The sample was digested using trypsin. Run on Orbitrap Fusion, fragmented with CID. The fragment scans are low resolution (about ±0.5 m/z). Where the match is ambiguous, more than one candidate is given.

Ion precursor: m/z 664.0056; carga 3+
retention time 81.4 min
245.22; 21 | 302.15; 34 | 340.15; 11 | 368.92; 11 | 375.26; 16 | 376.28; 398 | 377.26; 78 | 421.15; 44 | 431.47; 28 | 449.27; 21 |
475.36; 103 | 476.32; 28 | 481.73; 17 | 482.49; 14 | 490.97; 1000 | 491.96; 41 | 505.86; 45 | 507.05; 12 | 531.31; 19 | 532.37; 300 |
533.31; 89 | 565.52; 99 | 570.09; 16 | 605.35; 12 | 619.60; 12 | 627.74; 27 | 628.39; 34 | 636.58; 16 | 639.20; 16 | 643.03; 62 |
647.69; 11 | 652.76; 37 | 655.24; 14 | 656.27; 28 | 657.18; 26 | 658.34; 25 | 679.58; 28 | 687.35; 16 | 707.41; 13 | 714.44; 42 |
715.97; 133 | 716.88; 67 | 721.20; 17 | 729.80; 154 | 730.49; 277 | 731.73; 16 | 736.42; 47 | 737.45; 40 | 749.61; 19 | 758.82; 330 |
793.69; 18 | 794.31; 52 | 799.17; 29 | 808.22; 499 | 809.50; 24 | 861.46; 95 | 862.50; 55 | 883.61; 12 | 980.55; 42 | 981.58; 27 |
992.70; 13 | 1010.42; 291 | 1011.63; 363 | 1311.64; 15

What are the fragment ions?
y1+ +K(tmt): 376.28
y2+ +V: 475.36
y3+ +G: 532.37
y4+ +F: 679.58
y5+ +G: 736.42
y7+ +PM(ox): 980.55
y7++: 490.97
y8++ +C(mmts): 565.52
b5+: 714.44
b6+ +F: 861.46
b7+ +C(mmts): 1010.42
b7++: 505.86
b9++ +PM(ox): 627.74
b10++ +G: 656.27
b11++ +F: 729.80
b12++ +G: 758.82
b13++ +V: 808.22
y1+ 13C: 377.26
y2+ 13C: 476.32
y3+ 13C: 533.31
b6+ 13C: 862.50
y7+ 13C: 981.58

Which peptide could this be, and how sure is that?
(tmt)-VGVNDFC(mmts)PM(ox)GFGVK(tmt) (confident, 99%)

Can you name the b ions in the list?
b5, b6, b7, b9, b10, b11, b12 and b13.

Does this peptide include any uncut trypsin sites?
No site was missed.

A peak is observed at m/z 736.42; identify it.
Peak m/z 736.42 -> y5+: the last 5 residues (GFGVK), charge 1+.